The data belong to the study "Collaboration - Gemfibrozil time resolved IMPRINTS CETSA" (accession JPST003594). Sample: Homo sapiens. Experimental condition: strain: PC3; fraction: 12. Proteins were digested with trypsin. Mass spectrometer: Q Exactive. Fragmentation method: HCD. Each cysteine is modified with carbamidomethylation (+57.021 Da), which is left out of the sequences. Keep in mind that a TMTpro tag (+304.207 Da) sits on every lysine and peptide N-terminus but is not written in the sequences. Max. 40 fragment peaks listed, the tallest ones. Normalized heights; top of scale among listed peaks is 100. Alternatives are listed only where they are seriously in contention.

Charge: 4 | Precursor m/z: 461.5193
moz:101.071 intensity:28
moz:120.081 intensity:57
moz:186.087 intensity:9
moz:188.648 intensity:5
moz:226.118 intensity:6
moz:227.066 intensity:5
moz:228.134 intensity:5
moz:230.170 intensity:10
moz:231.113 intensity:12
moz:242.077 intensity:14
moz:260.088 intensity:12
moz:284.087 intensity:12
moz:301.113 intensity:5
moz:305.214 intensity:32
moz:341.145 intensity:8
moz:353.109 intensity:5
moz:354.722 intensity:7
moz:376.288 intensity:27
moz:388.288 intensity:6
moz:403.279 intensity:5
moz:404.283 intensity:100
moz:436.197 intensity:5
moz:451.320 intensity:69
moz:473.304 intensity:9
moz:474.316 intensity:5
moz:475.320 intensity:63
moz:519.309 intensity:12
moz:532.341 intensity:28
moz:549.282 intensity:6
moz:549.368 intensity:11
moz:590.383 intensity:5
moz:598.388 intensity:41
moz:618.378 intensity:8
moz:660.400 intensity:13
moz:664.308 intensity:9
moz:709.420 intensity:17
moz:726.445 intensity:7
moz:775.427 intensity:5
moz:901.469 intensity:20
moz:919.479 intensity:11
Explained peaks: 101.07 [Imm-Q], 120.08 [Imm-F], 186.09 [internal-GQ], 228.13 [internal-VQ], 242.08 [internal-DGS-H2O], 260.09 [internal-DGS], 301.11 [internal-GQD], 305.21 [intact tag], 376.29 [a1], 404.28 [b1], 451.32 [y1], 475.32 [b2], 532.34 [b3], 598.39 [y2], 660.40 [b4], 709.42 [y3-NH3], 726.45 [y3], 775.43 [b5], 901.47 [b7-H2O], 919.48 [b7]
Putative peptide: VAGQDGSVVQFK
Confidence: 99%
Alternative assignments: -
Mods: only the fixed ones
Calculated mass: 1842.0496 Da
Explained intensity: 79%
Bond coverage: 9 of 11
Observed mass: 1842.048 Da
Residues whose order the peaks leave open: G6-S7